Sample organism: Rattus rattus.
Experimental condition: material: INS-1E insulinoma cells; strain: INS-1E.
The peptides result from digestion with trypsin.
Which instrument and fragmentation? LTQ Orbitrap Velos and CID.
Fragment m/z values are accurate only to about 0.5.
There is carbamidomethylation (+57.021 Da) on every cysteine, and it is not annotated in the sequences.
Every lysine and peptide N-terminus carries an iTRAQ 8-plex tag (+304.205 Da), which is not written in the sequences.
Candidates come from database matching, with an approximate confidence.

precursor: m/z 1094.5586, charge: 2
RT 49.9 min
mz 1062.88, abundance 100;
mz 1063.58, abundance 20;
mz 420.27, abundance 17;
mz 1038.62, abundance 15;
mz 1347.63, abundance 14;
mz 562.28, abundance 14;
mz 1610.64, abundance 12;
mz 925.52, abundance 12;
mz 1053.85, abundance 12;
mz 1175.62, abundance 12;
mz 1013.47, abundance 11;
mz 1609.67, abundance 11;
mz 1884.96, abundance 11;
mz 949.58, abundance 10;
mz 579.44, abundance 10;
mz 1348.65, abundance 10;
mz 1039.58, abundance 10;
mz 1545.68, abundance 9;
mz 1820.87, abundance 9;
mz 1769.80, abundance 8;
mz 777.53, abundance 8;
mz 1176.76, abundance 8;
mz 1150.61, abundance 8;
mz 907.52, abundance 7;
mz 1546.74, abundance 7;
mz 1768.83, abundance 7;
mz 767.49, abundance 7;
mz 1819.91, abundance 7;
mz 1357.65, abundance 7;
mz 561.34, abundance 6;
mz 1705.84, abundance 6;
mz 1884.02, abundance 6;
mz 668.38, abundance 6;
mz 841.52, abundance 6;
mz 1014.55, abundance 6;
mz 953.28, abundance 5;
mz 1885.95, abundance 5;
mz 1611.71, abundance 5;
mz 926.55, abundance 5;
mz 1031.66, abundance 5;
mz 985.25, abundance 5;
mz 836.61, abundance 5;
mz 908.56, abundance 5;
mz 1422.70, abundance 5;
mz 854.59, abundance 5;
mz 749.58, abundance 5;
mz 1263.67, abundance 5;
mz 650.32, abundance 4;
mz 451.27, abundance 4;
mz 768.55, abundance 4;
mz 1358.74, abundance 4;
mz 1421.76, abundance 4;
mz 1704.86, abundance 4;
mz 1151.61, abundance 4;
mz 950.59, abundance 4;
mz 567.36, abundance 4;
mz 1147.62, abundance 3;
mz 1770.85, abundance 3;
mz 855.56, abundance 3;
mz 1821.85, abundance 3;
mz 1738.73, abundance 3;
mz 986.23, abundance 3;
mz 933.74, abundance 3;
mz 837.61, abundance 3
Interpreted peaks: 420.27: b1 | 451.27: y1 | 561.34: y2-H2O | 562.28: y2-NH3 | 567.36: b2 | 579.44: y2 | 650.32: b3-H2O | 668.38: b3 | 749.58: b4-H2O | 767.49: b4 | 768.55: b4 isotope | 836.61: b5-H2O | 837.61: b5-H2O isotope | 841.52: y4 | 854.59: b5 | 855.56: b5 isotope | 907.52: b6-H2O | 908.56: b6-H2O isotope | 925.52: b6 | 926.55: b6 isotope | 1013.47: y6 | 1014.55: y6 isotope | 1038.62: b7 | 1039.58: b7 isotope | 1147.62: a8 | 1150.61: y7 | 1151.61: y7 isotope | 1175.62: b8 | 1176.76: b8 isotope | 1263.67: y8 | 1347.63: b10 | 1348.65: b10 isotope | 1421.76: y10 | 1609.67: b12 | 1610.64: b12 isotope | 1768.83: y13 | 1769.80: y13 isotope
Candidate: DFTVSALHGDM[Oxidation]DQK
Certainty: 0.99
Modifications: oxidation on M11
Precursor error: -3.0 ppm
Share of listed intensity explained: 51%
Bond coverage: 11 of 13
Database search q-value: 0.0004
Order not fixed by the main ion series: G9-D10, M11-D12